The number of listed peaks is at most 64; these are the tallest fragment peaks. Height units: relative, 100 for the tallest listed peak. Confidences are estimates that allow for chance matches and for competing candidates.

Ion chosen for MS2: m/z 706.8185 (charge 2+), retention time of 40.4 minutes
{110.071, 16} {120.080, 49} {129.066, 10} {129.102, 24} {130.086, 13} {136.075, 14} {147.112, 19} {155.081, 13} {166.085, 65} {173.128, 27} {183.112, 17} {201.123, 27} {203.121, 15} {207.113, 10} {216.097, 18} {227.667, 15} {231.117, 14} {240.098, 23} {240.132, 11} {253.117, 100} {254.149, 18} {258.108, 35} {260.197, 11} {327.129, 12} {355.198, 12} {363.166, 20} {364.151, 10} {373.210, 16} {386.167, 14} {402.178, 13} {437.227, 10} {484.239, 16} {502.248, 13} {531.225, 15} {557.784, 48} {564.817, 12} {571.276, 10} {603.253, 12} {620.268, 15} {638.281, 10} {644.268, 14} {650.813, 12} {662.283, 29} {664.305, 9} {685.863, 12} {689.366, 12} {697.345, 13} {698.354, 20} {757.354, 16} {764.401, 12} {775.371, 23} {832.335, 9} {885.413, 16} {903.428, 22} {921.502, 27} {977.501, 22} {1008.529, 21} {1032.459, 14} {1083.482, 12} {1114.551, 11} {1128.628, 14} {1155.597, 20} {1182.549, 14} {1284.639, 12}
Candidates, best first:
1. VTATEC[+57.0215]IQEQSF, 99%
Modified residues: carbamidomethylation on C6 | Chemical formula: C59H93N15O23S | Calculated mass: 1411.6289 Da | Backbone bonds with an ion: 9 of 11 | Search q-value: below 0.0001 | Observed mass: 1411.622 Da | Termini: one end was not made by the enzyme
Fragment ions: 166.085 = y1, 253.117 = y2, 638.281 = y5, 201.123 = b2, 373.210 = b4, 502.248 = b5, 662.283 = b6, 775.371 = b7, 903.428 = b8, 1032.459 = b9, 363.166 = y3-H2O, 364.151 = y3-NH3, 620.268 = y5-H2O, 183.112 = b2-H2O, 254.149 = b3-H2O, 355.198 = b4-H2O, 484.239 = b5-H2O, 644.268 = b6-H2O, 757.354 = b7-H2O, 885.413 = b8-H2O, 173.128 = a2, 216.097 = int QS, 240.098 = int QE-H2O, 258.108 = int QE, 386.167 = int QEQ, 402.178 = int C[+57.0215]IQ, 531.225 = int EC[+57.0215]IQ, 120.080 = imm(F)

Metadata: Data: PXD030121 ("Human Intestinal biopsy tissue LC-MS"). The biological source of the sample is Homo sapiens. Proteomic analysis of colon biopsy tissue from ulcerative colitis patients, comparing responders and non-responders to infliximab, and severe versus mild disease without infliximab history. The aim is to identify candidate drug targets and predictors of non-response to infliximab. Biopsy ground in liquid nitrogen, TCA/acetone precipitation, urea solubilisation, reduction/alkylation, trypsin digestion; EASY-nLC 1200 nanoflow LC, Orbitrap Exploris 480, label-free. Sample details: material: colon biopsy tissue; clinical group: severe ulcerative colitis; treatment: none (no infliximab history). The proteins were cleaved with trypsin. Spectra from Orbitrap Exploris 480, fragmentation method HCD.